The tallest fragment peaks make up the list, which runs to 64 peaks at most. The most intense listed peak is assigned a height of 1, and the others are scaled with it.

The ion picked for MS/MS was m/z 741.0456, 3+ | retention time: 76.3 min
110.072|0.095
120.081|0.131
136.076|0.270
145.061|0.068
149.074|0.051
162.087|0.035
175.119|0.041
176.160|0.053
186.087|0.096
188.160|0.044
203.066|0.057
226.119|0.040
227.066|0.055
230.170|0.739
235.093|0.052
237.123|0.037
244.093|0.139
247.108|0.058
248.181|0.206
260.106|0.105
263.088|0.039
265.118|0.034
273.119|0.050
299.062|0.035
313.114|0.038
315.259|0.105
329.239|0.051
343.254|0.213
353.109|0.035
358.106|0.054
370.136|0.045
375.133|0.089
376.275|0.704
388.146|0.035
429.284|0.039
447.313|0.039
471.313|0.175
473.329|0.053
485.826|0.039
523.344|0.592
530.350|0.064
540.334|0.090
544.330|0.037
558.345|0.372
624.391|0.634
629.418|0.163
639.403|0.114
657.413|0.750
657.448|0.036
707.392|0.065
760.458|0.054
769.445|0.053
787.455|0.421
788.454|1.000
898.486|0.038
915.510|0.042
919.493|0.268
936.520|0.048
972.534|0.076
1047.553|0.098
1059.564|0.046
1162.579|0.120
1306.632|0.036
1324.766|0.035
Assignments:
376.275 → y1 +K(+229.16)
523.344 → y2 +F
624.391 → y3 +T
787.455 → y4 +Y
915.510 → y5 +Q
972.534 → y6 +G
1059.564 → y7 +S
343.254 → b1 +(+229.16)-I
471.313 → b2 +Q
558.345 → b3 +S
657.413 → b4 +V
788.454 → b5 +M
919.493 → b6 +M
1047.553 → b7 +Q
1162.579 → b8 +D
1306.632 → b10 +SG
769.445 → y4-H2O
898.486 → y5-NH3
540.334 → b3-H2O
639.403 → b4-H2O
315.259 → a1
530.350 → a3
629.418 → a4
760.458 → a5
145.061 → int. SG
186.087 → int. GQ
203.066 → int. DS
235.093 → int. MM-CO
237.123 → int. YT-CO
244.093 → int. QD
247.108 → int. YT-H2O
260.106 → int. MQ
263.088 → int. MM
265.118 → int. YT
273.119 → int. SGQ
375.133 → int. MQD
388.146 → int. QDSG
120.081 → imm F
136.076 → imm Y
230.170 → cleaved tag
Best match: (+229.16)-IQSVMMQDSGQYTFK(+229.16) 99%
Modifications: a TMT 6/10/11-plex tag on the N-terminus and a TMT 6/10/11-plex tag on K15; Chemical formula: C92[13C]8H159N21[15N]2O29S2; Calculated mass: 2220.1325 Da; Precursor mass error: -7.9 ppm; Matched intensity: 87%; Bond coverage: 14 of 14; Protein: Titin (TTN, A0A5F5PKC5); Position in protein: 5059-5073; Organism: Equus caballus; Neutral mass: 2220.115 Da

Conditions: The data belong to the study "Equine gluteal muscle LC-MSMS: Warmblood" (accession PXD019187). The origin of the sample is Equus caballus. Sample conditions: strain: Warmblood; material: gluteus medius muscle; mixed groups: myofibrillar myopathy and control horses in one TMT10 set; extract: RIPA buffer protein extract, tryptic peptides. Enzyme: trypsin. Acquisition was done on Q Exactive HF.